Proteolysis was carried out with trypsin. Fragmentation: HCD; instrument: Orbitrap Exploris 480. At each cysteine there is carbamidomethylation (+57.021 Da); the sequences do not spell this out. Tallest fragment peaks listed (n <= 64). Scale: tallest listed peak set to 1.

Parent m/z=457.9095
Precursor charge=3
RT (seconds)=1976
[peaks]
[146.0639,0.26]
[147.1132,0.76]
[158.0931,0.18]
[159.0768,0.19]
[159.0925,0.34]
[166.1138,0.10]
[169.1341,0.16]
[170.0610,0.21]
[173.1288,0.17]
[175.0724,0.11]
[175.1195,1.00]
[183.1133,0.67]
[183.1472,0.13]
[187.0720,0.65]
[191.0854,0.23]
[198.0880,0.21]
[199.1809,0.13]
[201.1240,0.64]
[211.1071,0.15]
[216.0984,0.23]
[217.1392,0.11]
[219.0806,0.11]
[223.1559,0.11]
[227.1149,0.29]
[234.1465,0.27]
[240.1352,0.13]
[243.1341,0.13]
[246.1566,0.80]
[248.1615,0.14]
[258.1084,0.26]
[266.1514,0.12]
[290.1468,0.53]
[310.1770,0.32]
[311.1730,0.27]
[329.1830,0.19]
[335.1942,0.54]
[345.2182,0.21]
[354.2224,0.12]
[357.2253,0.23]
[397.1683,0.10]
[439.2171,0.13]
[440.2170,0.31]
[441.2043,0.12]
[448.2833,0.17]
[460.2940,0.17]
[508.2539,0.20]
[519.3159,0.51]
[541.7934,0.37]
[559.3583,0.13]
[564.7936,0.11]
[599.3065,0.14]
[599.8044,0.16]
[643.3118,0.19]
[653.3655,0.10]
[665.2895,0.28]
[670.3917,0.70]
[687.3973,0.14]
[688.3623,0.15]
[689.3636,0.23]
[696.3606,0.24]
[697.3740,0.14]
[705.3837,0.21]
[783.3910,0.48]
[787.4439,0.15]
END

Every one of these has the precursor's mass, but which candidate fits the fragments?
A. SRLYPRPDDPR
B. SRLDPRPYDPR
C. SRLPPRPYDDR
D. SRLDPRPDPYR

(C)
Ion matches (b and y): 5 for A, 5 for B, 9 for C and 5 for D.

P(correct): 99%
Annotation: 175.1195 y(1) | 290.1468 y(2) | 665.2895 y(5) | 508.2539 y(8)++ | 564.7936 y(9)++ | 357.2253 b(3) | 354.2224 b(6)++ | 541.7934 b(9)++ | 599.3065 b(10)++ | 158.0931 y(1)-NH3 | 227.1149 b(2)-NH3 | 345.2182 b(6)-H2O++ | 599.8044 b(10)++ isotope